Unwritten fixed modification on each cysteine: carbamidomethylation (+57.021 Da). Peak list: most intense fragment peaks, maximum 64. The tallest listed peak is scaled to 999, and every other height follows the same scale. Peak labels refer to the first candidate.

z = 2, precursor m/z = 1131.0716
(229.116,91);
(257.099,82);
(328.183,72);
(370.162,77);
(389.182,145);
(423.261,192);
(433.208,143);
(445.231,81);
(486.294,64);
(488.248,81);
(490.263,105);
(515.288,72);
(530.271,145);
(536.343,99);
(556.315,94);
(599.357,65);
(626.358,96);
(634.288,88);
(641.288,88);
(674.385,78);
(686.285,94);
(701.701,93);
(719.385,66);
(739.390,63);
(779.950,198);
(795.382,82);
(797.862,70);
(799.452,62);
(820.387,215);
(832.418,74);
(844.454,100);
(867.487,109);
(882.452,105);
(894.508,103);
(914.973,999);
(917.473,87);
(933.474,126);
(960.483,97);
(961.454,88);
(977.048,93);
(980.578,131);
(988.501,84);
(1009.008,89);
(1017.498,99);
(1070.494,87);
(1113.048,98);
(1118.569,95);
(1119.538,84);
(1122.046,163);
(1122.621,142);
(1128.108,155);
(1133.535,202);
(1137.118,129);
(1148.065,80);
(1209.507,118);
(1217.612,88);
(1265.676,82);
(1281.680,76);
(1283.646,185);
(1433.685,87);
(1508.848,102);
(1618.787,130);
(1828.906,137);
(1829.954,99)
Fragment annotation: 423.261 is y3; 536.343 is y4; 1283.646 is y10; 1618.787 is y13; 1828.906 is y15; 914.973 is y15 2+; 988.501 is y16 2+; 229.116 is b2; 433.208 is b4; 530.271 is b5; 960.483 is b9-H2O; 1122.046 is parent-H2O 2+
Best candidate: DLGFPLSTFTCNQMLILYK
Assignment confidence: highly likely
Mods: only the fixed ones; Molecular formula: C104H161N23O29S2; Precursor error: +0.6 ppm; Explained intensity: 32%; Backbone bonds with an ion: 8 of 18

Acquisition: Derived from Arabidopsis thaliana. Conditions of this sample: extract: IgG bead affinity purification, in-gel tryptic digest. Digestion was done with trypsin. Mass spectrometer used: maXis.